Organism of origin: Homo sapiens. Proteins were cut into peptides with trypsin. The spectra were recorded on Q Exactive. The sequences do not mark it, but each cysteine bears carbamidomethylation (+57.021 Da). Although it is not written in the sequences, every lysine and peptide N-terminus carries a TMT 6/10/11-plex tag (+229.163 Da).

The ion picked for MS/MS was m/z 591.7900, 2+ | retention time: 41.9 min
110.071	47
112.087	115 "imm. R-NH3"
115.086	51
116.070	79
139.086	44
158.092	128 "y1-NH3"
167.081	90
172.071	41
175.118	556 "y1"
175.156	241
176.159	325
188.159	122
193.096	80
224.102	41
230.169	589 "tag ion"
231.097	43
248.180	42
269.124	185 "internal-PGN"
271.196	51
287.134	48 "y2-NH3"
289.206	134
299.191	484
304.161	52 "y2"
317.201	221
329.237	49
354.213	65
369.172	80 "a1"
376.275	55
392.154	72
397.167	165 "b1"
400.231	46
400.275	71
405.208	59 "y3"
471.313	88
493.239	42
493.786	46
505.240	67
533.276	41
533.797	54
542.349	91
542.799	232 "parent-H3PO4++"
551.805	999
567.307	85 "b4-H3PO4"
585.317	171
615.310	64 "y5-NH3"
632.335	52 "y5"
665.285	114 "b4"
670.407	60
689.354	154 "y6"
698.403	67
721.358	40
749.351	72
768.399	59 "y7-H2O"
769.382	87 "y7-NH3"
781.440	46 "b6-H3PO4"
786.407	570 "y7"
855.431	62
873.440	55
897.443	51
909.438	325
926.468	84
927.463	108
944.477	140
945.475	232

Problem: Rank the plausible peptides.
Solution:
* S(+79.97)PGNLTER 99%

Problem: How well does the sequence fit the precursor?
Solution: The m/z calculates to 591.7895, so the error is +0.8 ppm.

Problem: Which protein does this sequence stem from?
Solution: Sharpin (SHARPIN, Q9H0F6), residues 165 to 172.

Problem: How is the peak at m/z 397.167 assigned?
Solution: m/z 397.167, ion b1, the first residue (S), charge 1+.

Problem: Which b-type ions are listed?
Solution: b1 and b4.